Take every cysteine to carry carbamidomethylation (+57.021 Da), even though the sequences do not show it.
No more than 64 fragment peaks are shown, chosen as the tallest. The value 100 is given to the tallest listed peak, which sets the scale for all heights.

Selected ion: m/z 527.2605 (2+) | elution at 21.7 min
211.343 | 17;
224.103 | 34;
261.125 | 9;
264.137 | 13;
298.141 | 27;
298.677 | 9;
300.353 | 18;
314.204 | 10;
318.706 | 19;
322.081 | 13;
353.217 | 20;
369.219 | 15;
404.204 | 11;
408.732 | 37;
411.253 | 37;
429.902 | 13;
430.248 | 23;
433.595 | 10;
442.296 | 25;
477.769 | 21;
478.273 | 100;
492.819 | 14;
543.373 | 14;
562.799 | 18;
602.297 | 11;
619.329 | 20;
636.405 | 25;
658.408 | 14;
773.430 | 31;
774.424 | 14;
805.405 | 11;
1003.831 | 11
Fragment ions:
y2 +YK(+4.03): 314.204
y3 +P: 411.253
y4 +K(+4.03): 543.373
y5 +D: 658.408
y6 +D: 773.430
b3-98: 298.141
b7-98: 805.405
precursor-98(2+): 478.273
Peptide: S(+79.97)LDDK(+4.03)PYK(+4.03), 99%
Modified residues: phosphorylation on S1, a SILAC label on K5 and a SILAC label on K8 | Calculated monoisotopic mass: 1052.5031 Da | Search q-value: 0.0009 | Protein match: Zinc finger protein 22 (ZNF22, P17026) | Taxon: Homo sapiens | Neutral mass: 1052.506 Da | Residues the ladder does not order: S1-L2, Y7-K8

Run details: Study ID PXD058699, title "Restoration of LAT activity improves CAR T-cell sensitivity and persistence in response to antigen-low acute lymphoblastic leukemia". Species sampled: Homo sapiens. Recorded for this sample: strain: Jurkat (CD22BBz CAR clone) co-incubated with NALM6; material: cells; time: 15 min co-incubation; extract: phosphopeptides (TiO2 and Fe-NTA enrichment); fraction: high pH fraction 6. The proteins had been digested by trypsin. The instrument in this experiment was Q Exactive HF-X; ions were fragmented by HCD.